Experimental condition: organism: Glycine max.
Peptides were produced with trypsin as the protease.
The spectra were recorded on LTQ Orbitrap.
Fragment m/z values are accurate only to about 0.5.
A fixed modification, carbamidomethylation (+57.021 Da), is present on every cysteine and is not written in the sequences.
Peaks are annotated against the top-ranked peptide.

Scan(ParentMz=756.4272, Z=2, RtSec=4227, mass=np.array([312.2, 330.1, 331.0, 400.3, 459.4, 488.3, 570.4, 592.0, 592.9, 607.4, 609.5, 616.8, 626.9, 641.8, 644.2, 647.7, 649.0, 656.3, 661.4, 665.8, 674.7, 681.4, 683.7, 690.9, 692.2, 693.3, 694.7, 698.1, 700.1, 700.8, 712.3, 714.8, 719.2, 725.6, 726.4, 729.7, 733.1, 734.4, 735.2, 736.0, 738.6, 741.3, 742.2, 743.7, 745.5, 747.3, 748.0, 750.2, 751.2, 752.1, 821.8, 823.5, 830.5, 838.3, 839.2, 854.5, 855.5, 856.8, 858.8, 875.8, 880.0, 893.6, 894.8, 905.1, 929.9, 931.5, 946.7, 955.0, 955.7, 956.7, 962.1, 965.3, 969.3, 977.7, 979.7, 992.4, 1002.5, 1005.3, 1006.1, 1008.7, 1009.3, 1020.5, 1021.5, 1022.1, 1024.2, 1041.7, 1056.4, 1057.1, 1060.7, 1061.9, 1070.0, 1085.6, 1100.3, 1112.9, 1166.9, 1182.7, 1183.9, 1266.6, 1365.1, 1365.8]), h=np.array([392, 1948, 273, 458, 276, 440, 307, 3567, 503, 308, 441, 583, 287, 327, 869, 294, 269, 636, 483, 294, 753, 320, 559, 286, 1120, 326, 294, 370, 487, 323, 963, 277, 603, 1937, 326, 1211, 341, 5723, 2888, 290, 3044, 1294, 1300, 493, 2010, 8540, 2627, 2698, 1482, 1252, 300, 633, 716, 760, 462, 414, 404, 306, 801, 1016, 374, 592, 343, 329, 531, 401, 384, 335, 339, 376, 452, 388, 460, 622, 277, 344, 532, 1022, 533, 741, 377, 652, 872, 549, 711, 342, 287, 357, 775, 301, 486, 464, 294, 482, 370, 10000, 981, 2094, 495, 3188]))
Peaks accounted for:
ion	m/z
y4	488.3
y9	1085.6
y10 +P	1182.7
y10++	592.0
y12++ +TV	692.2
b3 +[Acetyl]-STV	330.1
b7	725.6
b11	1266.6
b12 +V	1365.8
y5-H2O	656.3
b3-H2O	312.2
precursor-H2O++	747.3
b7 iso1	726.4
Rank 1: [Acetyl]-STVPGQLIWEIVK (prob. 0.98)
Mods: acetylation on the N-terminus | Theoretical neutral mass: 1510.8395 Da | Explained intensity: 36% | Bond coverage: 7 of 12 | Neutral mass: 1510.840 Da | Order taken from the database: T2-V3, G5-L7, I8-W9, E10-I11